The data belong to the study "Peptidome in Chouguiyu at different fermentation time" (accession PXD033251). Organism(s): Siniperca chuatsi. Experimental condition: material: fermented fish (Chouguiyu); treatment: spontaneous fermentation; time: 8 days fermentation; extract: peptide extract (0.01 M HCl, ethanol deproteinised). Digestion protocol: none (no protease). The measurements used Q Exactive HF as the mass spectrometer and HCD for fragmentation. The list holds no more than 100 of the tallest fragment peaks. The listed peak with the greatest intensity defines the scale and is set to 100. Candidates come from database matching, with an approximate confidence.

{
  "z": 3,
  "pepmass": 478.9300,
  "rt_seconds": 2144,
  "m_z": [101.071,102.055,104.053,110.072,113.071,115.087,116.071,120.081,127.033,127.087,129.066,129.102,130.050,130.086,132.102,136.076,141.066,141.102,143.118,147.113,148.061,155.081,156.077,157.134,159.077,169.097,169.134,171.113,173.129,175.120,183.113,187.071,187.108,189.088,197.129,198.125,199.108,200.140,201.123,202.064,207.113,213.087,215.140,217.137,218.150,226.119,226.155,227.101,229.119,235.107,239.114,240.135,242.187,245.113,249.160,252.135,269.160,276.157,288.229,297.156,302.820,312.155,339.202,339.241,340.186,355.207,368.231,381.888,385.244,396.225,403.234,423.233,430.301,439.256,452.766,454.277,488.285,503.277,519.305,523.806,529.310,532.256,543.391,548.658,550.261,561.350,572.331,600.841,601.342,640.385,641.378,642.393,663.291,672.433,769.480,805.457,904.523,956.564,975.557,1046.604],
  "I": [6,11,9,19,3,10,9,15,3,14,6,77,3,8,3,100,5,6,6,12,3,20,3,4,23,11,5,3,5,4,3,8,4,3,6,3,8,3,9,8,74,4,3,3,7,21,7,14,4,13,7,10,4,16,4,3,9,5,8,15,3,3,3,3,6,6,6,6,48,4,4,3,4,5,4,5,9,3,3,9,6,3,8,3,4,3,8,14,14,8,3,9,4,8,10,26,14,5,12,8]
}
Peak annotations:
y1+ +E 148.061
y2+ +P 245.113
y3++ +K 187.108
y4+ +R 529.310
y5+ +L 642.393
y6+ +Y 805.457
y6++ 403.234
y7+ +V 904.523
y7++ 452.766
y8+ +A 975.557
y8++ 488.285
y9+ +A 1046.604
y9++ 523.806
y10++ +P 572.331
y10+++ 381.888
y11++ +G 600.841
b2+ +AY 235.107
y1-H2O+ 130.050
y2-H2O+ 227.101
a2+ 207.113
int(GPA) 226.119
int(PAA) 240.135
int(GPAA) 297.156
int(PAAV) 339.202
int(YLRK) 561.350
immonium E 102.055
immonium Y 136.076
y11++ 13C 601.342
Shortlist:
* AYGPAAVYLRKPE, probability 99%
Formula: C67H103N17O18; Mass error: +1.0 ppm; Cleavages seen: 11 of 12